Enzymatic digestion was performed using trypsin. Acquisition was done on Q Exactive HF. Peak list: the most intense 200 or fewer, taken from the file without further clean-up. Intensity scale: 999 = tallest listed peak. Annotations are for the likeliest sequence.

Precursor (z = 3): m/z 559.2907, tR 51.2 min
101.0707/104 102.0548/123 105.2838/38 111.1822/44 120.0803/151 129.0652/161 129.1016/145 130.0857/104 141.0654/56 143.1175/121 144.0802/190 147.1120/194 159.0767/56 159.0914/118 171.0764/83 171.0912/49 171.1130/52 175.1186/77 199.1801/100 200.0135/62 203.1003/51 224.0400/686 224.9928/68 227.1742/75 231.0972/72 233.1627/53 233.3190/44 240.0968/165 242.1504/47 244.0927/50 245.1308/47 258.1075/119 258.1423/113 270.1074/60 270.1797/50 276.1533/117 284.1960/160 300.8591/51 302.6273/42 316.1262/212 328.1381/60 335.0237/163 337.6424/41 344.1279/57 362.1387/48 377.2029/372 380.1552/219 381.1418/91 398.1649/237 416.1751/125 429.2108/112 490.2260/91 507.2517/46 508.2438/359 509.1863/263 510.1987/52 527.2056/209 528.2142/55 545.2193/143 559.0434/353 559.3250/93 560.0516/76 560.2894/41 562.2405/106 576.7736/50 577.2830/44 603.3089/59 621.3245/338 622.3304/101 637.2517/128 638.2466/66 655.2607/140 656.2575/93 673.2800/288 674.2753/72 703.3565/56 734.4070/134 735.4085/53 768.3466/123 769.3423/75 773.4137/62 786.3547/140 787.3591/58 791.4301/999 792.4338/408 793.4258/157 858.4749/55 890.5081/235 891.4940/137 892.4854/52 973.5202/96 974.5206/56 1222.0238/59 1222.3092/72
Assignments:
* 147.1120 = y1+
* 276.1533 = y2+
* 377.2029 = y3+
* 508.2438 = y4+
* 621.3245 = y5+
* 734.4070 = y6+
* 791.4301 = y7+
* 890.5081 = y8+
* 258.1075 = b2+
* 416.1751 = b4+
* 545.2193 = b5+
* 673.2800 = b6+
* 786.3547 = b7+
* 129.1016 = y1-H2O+
* 130.0857 = y1-NH3+
* 258.1423 = y2-H2O+
* 490.2260 = y4-H2O+
* 603.3089 = y5-H2O+
* 773.4137 = y7-H2O+
* 240.0968 = b2-H2O+
* 398.1649 = b4-H2O+
* 527.2056 = b5-H2O+
* 655.2607 = b6-H2O+
* 768.3466 = b7-H2O+
* 102.0548 = a1+
* 141.0654 = GT-H2O internal
* 143.1175 = GL-CO internal
* 159.0767 = GT internal
* 171.1130 = GL internal
* 199.1801 = LI-CO internal
* 203.1003 = TE-CO internal
* 227.1742 = LI internal
* 231.0972 = TE internal
* 242.1504 = QL internal
* 245.1308 = IM internal
* 270.1797 = LVG internal
* 284.1960 = GLI internal
* 344.1279 = MTE-H2O internal
* 362.1387 = MTE internal
* 101.0707 = Imm-Q
* 622.3304 = y5+ isotope
* 735.4085 = y6+ isotope
* 787.3591 = b7+ isotope
* 792.4338 = y7+ isotope
Leading candidate: EQGTEQLVGLIMTEK
Probability: 0.99
Modifications: none
Precursor error: +0.3 ppm
Matched intensity: 56%
Bond coverage: 12 of 14
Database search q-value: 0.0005
Order not fixed by the main ion series: E1-Q2, G3-T4